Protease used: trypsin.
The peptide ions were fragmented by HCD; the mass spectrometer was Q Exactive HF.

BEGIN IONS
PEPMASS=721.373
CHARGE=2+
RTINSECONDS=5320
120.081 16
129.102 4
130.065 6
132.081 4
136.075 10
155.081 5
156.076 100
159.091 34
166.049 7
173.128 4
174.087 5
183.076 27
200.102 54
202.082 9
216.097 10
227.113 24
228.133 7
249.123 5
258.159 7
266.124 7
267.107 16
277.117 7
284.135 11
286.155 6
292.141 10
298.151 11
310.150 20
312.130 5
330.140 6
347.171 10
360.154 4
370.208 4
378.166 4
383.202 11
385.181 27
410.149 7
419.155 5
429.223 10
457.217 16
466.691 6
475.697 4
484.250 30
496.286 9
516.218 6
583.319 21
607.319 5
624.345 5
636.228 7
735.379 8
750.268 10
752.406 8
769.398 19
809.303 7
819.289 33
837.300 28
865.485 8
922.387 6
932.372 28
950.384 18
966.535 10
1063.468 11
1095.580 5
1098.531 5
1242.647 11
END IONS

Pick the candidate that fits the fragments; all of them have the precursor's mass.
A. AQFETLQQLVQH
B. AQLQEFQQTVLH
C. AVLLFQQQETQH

The answer is A.

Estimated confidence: 99%
Explained peaks: 156.08 [y1]; 200.10 [b2]; 183.08 [b2-NH3]; 120.08 [imm F]; 267.11 [y2-NH3]; 383.20 [y3]; 1242.65 [y10]; 284.14 [y2]; 347.17 [b3]; 966.54 [y8]; 496.29 [y4]; 865.49 [y7]; 752.41 [y6]; 735.38 [y6-NH3]; 266.12 [y2-H2O]; 330.14 [b3-NH3]; 607.32 [y5-NH3]; 1095.58 [y9]; 624.35 [y5]; 378.17 [internal FET]; 360.15 [internal FET-H2O]; 370.21 [internal LQQ]